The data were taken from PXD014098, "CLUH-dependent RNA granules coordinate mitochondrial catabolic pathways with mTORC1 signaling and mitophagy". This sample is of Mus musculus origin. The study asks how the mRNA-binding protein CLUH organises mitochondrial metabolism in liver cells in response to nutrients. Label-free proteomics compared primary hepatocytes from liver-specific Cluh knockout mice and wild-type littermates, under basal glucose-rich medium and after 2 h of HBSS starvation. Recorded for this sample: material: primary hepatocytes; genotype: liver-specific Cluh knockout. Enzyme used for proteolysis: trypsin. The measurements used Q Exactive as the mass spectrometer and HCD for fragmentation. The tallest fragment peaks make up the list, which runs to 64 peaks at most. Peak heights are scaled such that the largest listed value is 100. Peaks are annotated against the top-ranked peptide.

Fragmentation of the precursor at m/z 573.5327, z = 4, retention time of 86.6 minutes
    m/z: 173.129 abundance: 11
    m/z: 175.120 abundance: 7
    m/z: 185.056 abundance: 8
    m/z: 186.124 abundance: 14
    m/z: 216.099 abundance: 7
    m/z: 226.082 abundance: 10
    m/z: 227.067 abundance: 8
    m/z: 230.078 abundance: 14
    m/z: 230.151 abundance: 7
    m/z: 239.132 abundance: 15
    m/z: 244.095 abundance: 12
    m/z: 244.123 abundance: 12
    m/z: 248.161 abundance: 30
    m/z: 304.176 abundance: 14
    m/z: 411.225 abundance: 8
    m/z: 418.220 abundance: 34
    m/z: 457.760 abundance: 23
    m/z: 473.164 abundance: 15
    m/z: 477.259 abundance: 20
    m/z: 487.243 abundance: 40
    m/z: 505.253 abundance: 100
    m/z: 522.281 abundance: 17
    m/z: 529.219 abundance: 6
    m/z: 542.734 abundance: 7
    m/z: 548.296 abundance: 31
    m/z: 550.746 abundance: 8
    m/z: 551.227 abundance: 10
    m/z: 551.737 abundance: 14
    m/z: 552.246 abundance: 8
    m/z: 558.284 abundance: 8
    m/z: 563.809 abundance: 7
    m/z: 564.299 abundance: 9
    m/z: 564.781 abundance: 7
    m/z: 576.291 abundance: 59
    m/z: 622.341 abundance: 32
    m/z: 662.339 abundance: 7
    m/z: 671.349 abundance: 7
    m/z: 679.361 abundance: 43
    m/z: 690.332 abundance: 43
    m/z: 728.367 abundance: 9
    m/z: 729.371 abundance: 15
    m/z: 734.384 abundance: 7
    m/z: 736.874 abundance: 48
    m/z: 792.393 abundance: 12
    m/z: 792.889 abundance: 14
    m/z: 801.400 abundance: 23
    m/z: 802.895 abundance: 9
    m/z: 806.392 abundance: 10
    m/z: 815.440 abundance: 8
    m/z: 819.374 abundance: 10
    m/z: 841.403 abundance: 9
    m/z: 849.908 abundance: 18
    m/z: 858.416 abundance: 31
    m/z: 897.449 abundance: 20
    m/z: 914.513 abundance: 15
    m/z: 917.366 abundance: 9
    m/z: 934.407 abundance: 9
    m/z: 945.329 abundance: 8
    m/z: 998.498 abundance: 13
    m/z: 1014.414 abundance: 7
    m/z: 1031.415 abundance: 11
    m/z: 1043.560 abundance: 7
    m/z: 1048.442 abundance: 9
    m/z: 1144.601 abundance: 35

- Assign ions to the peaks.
  m/z 248.161: y2
m/z 411.225: y3
m/z 815.440: y6
m/z 914.513: y7
m/z 457.760: y7 2+
m/z 1043.560: y8
m/z 522.281: y8 2+
m/z 1144.601: y9
m/z 622.341: y10 2+
m/z 679.361: y11 2+
m/z 736.874: y12 2+
m/z 801.400: y13 2+
m/z 858.416: y14 2+
m/z 304.176: b2
m/z 418.220: b3
m/z 505.253: b4
m/z 576.291: b5
m/z 690.332: b6
m/z 819.374: b7
m/z 934.407: b8
m/z 1048.442: b9
m/z 230.151: y2-H2O
m/z 728.367: y12-NH3 2+
m/z 792.393: y13-H2O 2+
m/z 792.889: y13-NH3 2+
m/z 849.908: y14-NH3 2+
m/z 487.243: b4-H2O
m/z 244.123: b4-H2O 2+
m/z 1031.415: b9-NH3
m/z 477.259: a4
m/z 548.296: a5
m/z 662.339: a6
m/z 216.099: int. NE-CO
m/z 226.082: int. NE-H2O
m/z 230.078: int. DN
m/z 244.095: int. NE
m/z 473.164: int. NEDN

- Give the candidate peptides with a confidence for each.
  - RFNSANEDNVTQ[Deamidated]VRTFYTK	99%

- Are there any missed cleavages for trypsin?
  Missed cleavage count: 2; located after R1 and R14.

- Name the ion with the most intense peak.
  It is b4 at m/z 505.253: the first 4 residues (RFNS), charge 1+.

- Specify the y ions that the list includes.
  y2, y3, y6, y7, y8, y9, y10, y11, y12, y13 and y14.